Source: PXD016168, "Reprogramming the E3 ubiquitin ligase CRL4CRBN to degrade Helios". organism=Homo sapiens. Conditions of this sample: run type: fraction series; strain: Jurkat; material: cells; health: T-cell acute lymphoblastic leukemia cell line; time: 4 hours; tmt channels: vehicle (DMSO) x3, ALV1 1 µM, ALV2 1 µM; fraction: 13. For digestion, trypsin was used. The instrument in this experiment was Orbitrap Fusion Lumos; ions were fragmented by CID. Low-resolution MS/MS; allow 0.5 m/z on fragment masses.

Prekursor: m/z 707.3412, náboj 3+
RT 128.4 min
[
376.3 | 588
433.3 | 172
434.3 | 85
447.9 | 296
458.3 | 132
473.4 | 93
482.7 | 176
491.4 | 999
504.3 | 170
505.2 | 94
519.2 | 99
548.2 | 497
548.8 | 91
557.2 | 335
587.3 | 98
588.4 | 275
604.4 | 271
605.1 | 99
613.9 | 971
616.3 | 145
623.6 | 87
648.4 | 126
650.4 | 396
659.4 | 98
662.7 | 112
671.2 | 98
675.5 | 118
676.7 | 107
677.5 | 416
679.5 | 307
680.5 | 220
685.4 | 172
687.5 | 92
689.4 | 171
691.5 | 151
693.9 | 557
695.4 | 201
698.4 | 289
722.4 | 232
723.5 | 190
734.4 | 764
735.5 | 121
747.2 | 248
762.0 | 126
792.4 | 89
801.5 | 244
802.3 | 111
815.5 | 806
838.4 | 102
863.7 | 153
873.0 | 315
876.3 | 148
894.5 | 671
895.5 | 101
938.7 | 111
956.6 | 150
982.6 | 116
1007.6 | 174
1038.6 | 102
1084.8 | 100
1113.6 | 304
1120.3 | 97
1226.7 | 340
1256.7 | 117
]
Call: [TMT6plex]-GM[Oxidation]GLSM[Oxidation]GSMIC[Carbamidomethyl]GWDK[TMT6plex] (confidence 0.95)
Calculated mass: 2118.9976 Da
Error: +2.0 ppm
Share of listed intensity explained: 49%
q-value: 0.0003
Organism: Homo sapiens
Observed mass: 2119.002 Da
Order not fixed by the main ion series: G1-L4, G7-S8
Annotation: [(491.4, "y2+"), (815.5, "b13++ or y12++"), (734.4, "y4+"), (894.5, "y5+"), (376.3, "y1+"), (693.9, "b11++"), (677.5, "y3+"), (1226.7, "b10+"), (557.2, "b9++"), (873.0, "b14++"), (1113.6, "b9+"), (604.4, "b4+"), (722.4, "b12++"), (1007.6, "y6+"), (504.3, "y6++"), (691.5, "b5+"), (735.5, "y4+ isotope"), (982.6, "b8+"), (838.4, "b6+"), (473.4, "y2-H2O+ or b3-H2O+")]